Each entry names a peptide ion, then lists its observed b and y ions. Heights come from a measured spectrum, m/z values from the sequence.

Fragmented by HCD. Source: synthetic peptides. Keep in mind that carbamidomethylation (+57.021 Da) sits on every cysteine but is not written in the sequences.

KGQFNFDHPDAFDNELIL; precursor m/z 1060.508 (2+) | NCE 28
245.186 4 y2
314.182 2 b3
461.251 2 b4
575.294 1 b5
593.767 2 b10++
629.286 4 b11++
702.820 5 b12++
722.362 2 b6
760.334 12 b13++
817.355 14 b14++
837.389 8 b7
881.876 90 b15++
938.418 100 b16++
974.448 22 b8
994.961 51 b17++
1146.568 3 y10
1186.528 3 b10
1257.565 2 b11

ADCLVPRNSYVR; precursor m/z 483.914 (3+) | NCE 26
175.119 4 y1
187.071 13 b2
347.102 13 b3
397.717 3 y6++
446.243 81 y7++
460.186 4 b4
495.778 63 y8++
552.320 73 y9++
559.254 2 b5
632.335 100 y10++
689.848 37 y11++

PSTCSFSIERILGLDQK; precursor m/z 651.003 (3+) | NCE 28
147.113 23 y1
185.092 35 b2
275.171 60 y2
286.140 13 b3
390.198 10 y3
446.170 6 b4
471.790 3 y8++
503.282 3 y4
533.202 3 b5
536.311 4 y9++
560.304 19 y5
583.269 7 b10++
636.370 16 y11++
639.811 14 b11++
673.388 6 y6
696.353 10 b12++
709.904 14 y12++
724.864 9 b13++
753.420 32 y13++
781.406 12 b14++
833.435 43 y14++
838.919 63 b15++
883.959 76 y15++
927.475 100 y16++
1271.732 3 y11
1278.615 3 b11
1391.699 8 b12
1505.832 3 y13

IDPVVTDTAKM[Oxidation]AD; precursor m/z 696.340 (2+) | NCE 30
134.045 6 y1
205.082 7 y2
229.118 19 b2
326.171 21 b3
352.117 11 y3
425.239 17 b4
480.212 15 y4
524.308 15 b5
551.249 9 y5
582.284 100 y11++
639.798 4 y12++
652.297 17 y6
767.324 17 y7
868.372 68 y8
967.440 68 y9
1066.509 10 y10
1163.561 19 y11

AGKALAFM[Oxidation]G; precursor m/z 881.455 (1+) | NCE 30
223.075 27 y2
257.161 21 b3
328.198 69 b4
370.143 29 y3
441.180 11 y4
441.282 91 b5
512.319 100 b6
554.264 14 y5
625.301 5 y6
659.388 73 b7
806.423 16 b8

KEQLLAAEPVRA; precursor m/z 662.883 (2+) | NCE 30
246.156 3 y2
258.145 13 b2
386.203 14 b3
442.277 43 y4
499.287 16 b4
571.320 21 y5
612.372 19 b5
618.359 6 b11++
642.357 58 y6
683.409 11 b6
713.394 100 y7
754.446 7 b7
826.478 84 y8
883.488 11 b8
939.562 42 y9
1067.621 43 y10
1196.663 34 y11

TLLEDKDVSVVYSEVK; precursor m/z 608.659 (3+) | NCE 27
147.113 4 y1
215.139 40 b2
246.181 9 y2
313.163 2 y5++
328.223 4 b3
362.697 7 y6++
375.224 2 y3
408.211 2 b7++
412.232 2 y7++
457.266 2 b4
457.745 1 b8++
462.256 16 y4
501.261 4 b9++
550.795 2 b10++
572.293 2 b5
625.319 51 y5
626.843 5 y11++
684.356 12 y12++
724.388 50 y6
748.878 17 y13++
805.420 100 y14++
815.415 9 b7
823.456 13 y7
861.962 3 y15++
910.488 16 y8
914.483 7 b8
1001.515 15 b9
1009.556 4 y9
1100.583 10 b10
1124.583 6 y10
1199.652 2 b11

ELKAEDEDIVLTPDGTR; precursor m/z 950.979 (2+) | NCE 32
175.119 8 y1
333.188 100 y3
442.266 30 b4
545.268 87 y5
571.309 14 b5
646.315 66 y6
686.336 9 b6
759.400 56 y7
829.915 30 y15++
858.468 68 y8
930.405 10 b8
971.552 60 y9
1086.579 32 y10
1215.622 50 y11
1330.649 48 y12
1459.691 40 y13
1530.728 64 y14